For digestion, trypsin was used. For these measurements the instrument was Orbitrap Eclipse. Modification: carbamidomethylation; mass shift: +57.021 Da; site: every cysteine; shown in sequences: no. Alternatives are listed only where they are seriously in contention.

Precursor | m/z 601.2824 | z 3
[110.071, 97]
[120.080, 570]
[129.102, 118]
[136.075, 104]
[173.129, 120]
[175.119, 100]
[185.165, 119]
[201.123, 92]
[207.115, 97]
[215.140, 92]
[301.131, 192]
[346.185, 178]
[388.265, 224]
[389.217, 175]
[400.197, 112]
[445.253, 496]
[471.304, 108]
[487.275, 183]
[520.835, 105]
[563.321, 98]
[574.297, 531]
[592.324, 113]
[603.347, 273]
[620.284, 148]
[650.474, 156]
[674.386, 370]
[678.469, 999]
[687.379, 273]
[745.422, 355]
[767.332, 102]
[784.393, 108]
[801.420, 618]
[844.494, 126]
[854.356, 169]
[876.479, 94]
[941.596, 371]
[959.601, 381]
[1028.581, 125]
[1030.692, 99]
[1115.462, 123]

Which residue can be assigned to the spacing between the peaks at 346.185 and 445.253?
Here the gap is 99.068, a match for valine (V) with its residue mass of 99.068.

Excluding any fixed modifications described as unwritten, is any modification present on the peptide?
Yes, it is modified: oxidation on M6.

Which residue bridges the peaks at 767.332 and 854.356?
Gap 87.024: serine (S), residue mass 87.032.

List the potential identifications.
YHVGYM[Oxidation]SFNLEVNGR (near certain, 99%)

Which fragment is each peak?
110.07	imm. H
120.08	imm. F
136.08	imm. Y
175.12	y1
301.13	b2
346.19	y3
400.20	b3
445.25	y4
574.30	y5
620.28	b5
687.38	y6
767.33	b6
784.39	y7-NH3
801.42	y7
854.36	b7
1115.46	b9
Probably mixed in: VLVRPLPPSVAATLNQK (3+, m/z 601.70): y3 389.22, y5 603.35, y6 674.39, b6 678.47, y7 745.42, y8 844.49, b9 959.60, y10 1028.58